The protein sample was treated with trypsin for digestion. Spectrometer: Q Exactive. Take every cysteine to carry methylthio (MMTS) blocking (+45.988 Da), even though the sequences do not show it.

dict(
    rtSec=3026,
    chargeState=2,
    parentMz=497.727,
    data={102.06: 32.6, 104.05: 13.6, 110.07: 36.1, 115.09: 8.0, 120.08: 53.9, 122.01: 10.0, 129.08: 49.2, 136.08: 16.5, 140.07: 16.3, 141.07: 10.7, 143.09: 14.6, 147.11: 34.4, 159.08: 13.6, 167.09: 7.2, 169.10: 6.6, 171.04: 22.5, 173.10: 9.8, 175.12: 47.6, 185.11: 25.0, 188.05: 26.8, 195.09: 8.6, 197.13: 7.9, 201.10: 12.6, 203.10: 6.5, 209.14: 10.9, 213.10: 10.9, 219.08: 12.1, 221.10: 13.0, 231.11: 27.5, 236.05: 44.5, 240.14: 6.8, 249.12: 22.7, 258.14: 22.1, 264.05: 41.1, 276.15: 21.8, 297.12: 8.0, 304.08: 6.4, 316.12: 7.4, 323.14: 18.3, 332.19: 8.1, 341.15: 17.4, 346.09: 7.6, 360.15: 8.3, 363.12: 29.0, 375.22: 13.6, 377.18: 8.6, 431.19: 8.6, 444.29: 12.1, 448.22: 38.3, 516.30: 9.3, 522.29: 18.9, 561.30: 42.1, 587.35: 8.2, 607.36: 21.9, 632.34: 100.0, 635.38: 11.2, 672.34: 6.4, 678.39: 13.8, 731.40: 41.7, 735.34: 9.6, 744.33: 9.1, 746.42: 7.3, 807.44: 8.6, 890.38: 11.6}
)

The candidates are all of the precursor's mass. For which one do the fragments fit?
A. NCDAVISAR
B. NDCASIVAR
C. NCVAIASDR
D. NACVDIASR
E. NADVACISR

NCVAIASDR, choice C. b and y ions with a match: 3 for A, 1 for B, 8 for C, 2 for D and 1 for E.

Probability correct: 0.99
Identified fragments: y1 175.12, a2 236.05, b2 264.05, b3-17 346.09, y3-17 360.15, b3 363.12, y3 377.18, y4-17 431.19, y4 448.22, y5 561.30, y6 632.34, y7 731.40